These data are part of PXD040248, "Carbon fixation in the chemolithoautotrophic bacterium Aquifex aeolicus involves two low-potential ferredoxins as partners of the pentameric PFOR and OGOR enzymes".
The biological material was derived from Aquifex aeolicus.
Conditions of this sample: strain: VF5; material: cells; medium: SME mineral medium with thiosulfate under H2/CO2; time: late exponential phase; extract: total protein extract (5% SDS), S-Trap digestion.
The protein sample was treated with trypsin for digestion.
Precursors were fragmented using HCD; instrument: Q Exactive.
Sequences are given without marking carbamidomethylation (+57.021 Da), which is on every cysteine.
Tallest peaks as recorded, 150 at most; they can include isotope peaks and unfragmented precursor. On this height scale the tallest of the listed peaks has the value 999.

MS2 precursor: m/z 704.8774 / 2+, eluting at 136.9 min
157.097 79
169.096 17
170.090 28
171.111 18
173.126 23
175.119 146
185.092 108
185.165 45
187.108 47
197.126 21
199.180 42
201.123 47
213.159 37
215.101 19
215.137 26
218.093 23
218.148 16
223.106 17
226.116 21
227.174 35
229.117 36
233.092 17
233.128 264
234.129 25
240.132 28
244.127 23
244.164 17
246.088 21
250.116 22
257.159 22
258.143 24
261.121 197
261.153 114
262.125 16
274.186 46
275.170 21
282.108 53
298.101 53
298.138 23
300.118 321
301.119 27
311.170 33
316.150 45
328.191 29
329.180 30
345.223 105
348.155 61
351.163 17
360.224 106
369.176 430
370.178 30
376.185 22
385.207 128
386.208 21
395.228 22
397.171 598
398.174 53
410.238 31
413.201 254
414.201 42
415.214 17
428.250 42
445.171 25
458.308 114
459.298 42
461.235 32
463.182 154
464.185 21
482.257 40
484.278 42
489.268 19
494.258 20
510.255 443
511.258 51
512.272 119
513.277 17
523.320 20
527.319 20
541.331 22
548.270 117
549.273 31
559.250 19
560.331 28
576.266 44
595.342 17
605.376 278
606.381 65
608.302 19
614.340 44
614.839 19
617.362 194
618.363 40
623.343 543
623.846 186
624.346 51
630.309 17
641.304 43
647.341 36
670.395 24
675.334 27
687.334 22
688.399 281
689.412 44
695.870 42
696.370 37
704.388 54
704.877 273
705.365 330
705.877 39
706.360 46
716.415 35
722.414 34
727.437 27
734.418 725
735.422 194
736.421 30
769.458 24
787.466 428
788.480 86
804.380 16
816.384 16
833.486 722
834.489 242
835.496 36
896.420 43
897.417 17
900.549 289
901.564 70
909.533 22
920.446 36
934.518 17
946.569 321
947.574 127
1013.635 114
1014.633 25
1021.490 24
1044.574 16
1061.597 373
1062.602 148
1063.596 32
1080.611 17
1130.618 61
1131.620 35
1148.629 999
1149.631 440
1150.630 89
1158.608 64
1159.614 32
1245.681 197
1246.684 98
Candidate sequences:
1) YPSDLVEFLAVR | confident, 99%
Modifications: none | Elemental formula: C66H101N15O19 | Calculated mass: 1407.7398 Da | Error: +0.3 ppm | Share of listed intensity explained: 62% | Cleavages seen: 11 of 11 | Protein: Probable inorganic carbon transporter subunit DabA (dabA, O67026) | Species: Aquifex aeolicus | Precursor neutral mass: 1407.740 Da | Specificity: one end was not made by the enzyme | Order taken from the database: none
Marked peaks:
175.119 y1
274.186 y2
345.223 y3
458.308 y4
605.376 y5
734.418 y6
833.486 y7
946.569 y8
1061.597 y9
1148.629 y10
1245.681 y11
623.343 y11²⁺
261.121 b2
348.155 b3
463.182 b4
576.266 b5
675.334 b6
804.380 b7
257.159 y2-NH3
1044.574 y9-NH3
1130.618 y10-H2O
614.340 y11-H2O²⁺
445.171 b4-H2O
233.128 a2
548.270 a5
647.341 a6
695.870 precursor-H2O²⁺
704.877 precursor²⁺
157.097 PS-CO internal
171.111 AV internal
185.092 PS internal
185.165 LV-CO internal
201.123 DL-CO internal
213.159 LV internal
229.117 DL internal
282.108 PSD-H2O internal
298.138 SDL-H2O internal
300.118 PSD internal
316.150 SDL internal
376.185 VEF internal
413.201 PSDL internal
461.235 EFLA internal
489.268 LVEF internal
512.272 PSDLV internal
234.129 a2 isotope
262.125 b2 isotope
301.119 PSD internal isotope
414.201 PSDL internal isotope
464.185 b4 isotope
513.277 PSDLV internal isotope
549.273 a5 isotope
606.381 y5 isotope
614.839 y11-H2O²⁺ isotope
623.846 y11²⁺ isotope
624.346 y11²⁺ 2nd isotope
696.370 precursor-H2O²⁺ isotope
735.422 y6 isotope
736.421 y6 2nd isotope
834.489 y7 isotope
835.496 y7 2nd isotope
947.574 y8 isotope
1062.602 y9 isotope
1131.620 y10-H2O isotope
1149.631 y10 isotope
1150.630 y10 2nd isotope
1246.684 y11 isotope